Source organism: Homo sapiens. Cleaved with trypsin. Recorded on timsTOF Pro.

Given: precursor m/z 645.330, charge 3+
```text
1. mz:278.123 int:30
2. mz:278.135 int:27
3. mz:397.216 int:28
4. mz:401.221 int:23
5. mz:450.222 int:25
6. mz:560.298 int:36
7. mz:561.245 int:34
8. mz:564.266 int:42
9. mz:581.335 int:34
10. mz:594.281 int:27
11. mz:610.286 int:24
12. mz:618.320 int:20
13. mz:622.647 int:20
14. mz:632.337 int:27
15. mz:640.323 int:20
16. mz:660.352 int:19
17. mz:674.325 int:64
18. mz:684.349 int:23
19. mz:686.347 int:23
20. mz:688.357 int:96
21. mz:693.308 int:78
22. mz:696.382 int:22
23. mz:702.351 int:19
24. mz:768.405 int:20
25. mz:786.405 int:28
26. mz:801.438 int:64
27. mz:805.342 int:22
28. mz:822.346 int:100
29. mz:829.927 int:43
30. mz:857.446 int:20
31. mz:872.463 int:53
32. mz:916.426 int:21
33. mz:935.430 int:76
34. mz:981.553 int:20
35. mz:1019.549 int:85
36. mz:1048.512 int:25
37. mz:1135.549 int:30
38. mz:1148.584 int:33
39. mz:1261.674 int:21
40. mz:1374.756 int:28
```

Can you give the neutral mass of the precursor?
Using (m/z − 1.00728) × 3, the mass is 1932.968 Da.

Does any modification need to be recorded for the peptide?
Yes, the peptide bears propionamide on C5.

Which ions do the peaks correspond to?
401.221 [internal C[Propionamide]II], 450.222 [y4], 564.266 [y5], 686.347 [b6], 693.308 [y6], 822.346 [y7], 935.430 [y8], 981.553 [b9-H2O], 1048.512 [y9], 1135.549 [y10]

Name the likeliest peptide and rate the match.
AIVDC[Propionamide]IISIIEENSESK (very high, 99%)

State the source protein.
Coatomer subunit gamma-1 (COPG1, Q9Y678), residues 416 to 432.

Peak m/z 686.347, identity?
You are looking at b6 at m/z 686.347, which corresponds to the first 6 residues (AIVDCI), charge 1+.